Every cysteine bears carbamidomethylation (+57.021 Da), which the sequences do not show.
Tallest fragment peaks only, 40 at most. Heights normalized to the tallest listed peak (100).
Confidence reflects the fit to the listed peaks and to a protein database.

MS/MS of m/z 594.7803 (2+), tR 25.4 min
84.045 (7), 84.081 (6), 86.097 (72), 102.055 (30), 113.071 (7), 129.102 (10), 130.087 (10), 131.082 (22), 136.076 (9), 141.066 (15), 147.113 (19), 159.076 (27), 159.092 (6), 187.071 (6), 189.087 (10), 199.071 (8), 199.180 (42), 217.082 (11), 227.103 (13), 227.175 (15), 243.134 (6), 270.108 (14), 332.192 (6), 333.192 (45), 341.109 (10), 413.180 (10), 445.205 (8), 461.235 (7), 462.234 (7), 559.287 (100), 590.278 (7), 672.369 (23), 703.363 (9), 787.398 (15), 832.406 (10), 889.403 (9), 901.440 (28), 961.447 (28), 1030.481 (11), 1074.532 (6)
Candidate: ASENDLPEWK, probability 99%
Mods: none; Calculated monoisotopic mass: 1187.5459 Da; Error: +0.2 ppm; Matched intensity: 75%; Backbone bonds with an ion: 8 of 9; Residues whose order the peaks leave open: A1-S2
Labelled peaks: 84.045 (E-H2O immonium); 84.081 (K-NH3 immonium); 86.097 (L/I immonium); 102.055 (E immonium); 129.102 (y1-H2O); 130.087 (y1-NH3); 131.082 (a2); 141.066 (b2-H2O); 147.113 (y1); 159.076 (b2); 159.092 (W immonium); 189.087 (SE-CO internal); 199.071 (SE-H2O internal); 217.082 (SE internal); 227.103 (PE internal); 270.108 (b3-H2O); 333.192 (y2); 413.180 (PEW internal); 445.205 (y3-NH3); 462.234 (y3); 559.287 (y4); 672.369 (y5); 787.398 (y6); 901.440 (y7); 1030.481 (y8)

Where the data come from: Material from Homo sapiens was analysed. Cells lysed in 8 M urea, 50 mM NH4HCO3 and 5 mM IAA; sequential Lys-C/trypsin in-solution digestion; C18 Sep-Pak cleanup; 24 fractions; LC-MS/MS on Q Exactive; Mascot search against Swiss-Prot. Sample details: run type: fraction series; strain: MHCC97H; material: cells; health: hepatocellular carcinoma; method: Q Exactive, data-dependent LC-MS/MS; fraction: fraction 20. The peptide ions were fragmented by HCD.